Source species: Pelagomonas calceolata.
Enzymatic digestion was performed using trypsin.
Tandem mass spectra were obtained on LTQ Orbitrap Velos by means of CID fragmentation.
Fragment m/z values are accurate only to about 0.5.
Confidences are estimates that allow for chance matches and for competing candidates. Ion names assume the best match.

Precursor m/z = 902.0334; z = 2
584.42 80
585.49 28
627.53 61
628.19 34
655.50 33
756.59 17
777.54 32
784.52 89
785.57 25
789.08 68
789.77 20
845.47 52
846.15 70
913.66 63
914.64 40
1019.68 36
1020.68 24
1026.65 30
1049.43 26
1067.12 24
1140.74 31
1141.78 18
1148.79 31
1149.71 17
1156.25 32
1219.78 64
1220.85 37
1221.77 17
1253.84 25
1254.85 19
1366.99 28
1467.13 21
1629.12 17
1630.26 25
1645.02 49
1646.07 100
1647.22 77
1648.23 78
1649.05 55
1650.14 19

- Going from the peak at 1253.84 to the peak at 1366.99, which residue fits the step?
  The distance between the peaks is 113.15, which fits the residue mass of leucine or isoleucine (L/I), 113.08.

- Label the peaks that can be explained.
  777.54: y6, 1019.68: y8, 1148.79: y9, 1219.78: y10, 789.08: y11++, 845.47: y12++, 584.42: b3, 655.50: b4, 784.52: b5, 913.66: b6, 1026.65: b7, 1140.74: b8, 1253.84: b9, 1366.99: b10, 1629.12: b12, 756.59: a5, 627.53: a4 or b9++, 585.49: b3 M+1, 785.57: b5 M+1, 914.64: b6 M+1, 1020.68: y8 M+1, 1141.78: b8 M+1, 1149.71: y9 M+1, 1220.85: y10 M+1, 1254.85: b9 M+1

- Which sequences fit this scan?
  [Acetyl]-ALK[TMT6plex]AEEINLLVYR (confident)

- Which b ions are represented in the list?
  b3, b4, b5, b6, b7, b8, b9, b10 and b12.